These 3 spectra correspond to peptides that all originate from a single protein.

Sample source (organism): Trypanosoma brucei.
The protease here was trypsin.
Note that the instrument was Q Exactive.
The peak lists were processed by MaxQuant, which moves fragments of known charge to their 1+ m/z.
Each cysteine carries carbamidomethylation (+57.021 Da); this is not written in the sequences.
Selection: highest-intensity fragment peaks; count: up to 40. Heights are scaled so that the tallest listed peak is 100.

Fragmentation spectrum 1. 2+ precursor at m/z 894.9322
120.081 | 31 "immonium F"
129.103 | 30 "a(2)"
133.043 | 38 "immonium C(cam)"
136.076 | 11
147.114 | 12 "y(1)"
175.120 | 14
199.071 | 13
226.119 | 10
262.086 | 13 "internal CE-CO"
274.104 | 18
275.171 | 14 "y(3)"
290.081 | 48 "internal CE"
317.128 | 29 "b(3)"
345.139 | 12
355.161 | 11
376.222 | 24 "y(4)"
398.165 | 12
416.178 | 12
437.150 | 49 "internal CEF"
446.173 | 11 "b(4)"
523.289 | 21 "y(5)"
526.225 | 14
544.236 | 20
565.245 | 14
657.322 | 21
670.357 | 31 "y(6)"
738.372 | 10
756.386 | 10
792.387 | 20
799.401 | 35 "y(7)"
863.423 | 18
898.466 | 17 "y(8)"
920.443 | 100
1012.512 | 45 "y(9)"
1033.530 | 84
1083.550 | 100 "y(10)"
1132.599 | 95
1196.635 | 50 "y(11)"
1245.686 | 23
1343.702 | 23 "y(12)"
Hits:
1. GVCEFIANVEFFTGAK - 0.99

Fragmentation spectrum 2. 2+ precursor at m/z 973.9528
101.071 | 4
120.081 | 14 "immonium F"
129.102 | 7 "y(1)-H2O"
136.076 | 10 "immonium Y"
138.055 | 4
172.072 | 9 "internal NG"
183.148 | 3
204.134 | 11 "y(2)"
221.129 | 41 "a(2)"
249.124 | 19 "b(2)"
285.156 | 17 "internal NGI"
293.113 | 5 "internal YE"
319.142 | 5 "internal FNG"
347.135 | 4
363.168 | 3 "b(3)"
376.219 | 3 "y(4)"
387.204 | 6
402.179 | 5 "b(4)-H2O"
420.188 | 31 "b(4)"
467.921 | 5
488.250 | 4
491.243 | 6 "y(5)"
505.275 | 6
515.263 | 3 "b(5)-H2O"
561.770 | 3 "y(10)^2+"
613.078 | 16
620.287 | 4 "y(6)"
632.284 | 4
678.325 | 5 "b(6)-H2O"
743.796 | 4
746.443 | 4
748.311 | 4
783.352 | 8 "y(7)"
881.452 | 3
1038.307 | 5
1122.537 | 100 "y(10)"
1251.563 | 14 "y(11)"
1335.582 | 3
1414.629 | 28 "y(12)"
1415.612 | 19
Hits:
1. TFNGIYEPLEYEDATGK - 0.99

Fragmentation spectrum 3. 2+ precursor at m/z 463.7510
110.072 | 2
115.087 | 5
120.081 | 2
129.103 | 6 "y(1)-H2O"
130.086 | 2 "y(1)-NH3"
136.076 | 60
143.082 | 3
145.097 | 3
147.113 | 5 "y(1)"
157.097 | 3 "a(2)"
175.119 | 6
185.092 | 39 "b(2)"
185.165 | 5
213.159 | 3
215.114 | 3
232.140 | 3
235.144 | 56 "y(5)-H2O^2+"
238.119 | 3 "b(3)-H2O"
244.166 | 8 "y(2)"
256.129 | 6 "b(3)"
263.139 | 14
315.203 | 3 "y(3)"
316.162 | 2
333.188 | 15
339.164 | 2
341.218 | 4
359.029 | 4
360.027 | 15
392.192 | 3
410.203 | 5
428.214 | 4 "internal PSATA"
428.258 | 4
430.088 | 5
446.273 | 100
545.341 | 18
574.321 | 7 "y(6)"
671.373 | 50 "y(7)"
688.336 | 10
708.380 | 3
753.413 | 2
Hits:
1. (+42.01)-AAAPSATAPK - 0.99

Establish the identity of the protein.
Adenylosuccinate synthetase (Tb11.02.1120, Q386E7).

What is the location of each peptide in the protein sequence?
AAAPSATAPK (2-11), TFNGIYEPLEYEDATGK (419-435), GVCEFIANVEFFTGAK (569-584).

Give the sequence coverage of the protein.
Covered: 43 of 602 residues = 7%.